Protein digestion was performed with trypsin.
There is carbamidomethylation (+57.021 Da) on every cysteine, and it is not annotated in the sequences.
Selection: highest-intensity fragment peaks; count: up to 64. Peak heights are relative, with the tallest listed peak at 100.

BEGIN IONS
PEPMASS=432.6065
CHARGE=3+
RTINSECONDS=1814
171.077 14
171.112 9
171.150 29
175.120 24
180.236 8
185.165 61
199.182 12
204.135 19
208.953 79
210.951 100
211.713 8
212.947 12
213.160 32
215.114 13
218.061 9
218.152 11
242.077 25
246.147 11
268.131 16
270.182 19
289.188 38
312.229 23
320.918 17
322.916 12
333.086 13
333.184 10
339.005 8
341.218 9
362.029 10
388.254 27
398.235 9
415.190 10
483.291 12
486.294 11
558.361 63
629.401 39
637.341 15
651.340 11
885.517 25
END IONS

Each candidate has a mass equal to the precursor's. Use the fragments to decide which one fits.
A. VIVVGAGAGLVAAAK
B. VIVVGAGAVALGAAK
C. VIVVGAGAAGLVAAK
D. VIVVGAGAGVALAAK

Selected: C, VIVVGAGAAGLVAAK. Matching b and y ions: 6 for A, 6 for B, 8 for C and 6 for D.

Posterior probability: 99%
Fragment assignments: 218.15 -> y2 +AK, 289.19 -> y3 +A, 388.25 -> y4 +V, 558.36 -> y6 +GL, 629.40 -> y7 +A, 885.52 -> y11, 213.16 -> b2 +VI, 312.23 -> b3 +V, 185.17 -> a2, 270.18 -> internal-GLV, 341.22 -> internal-AGLV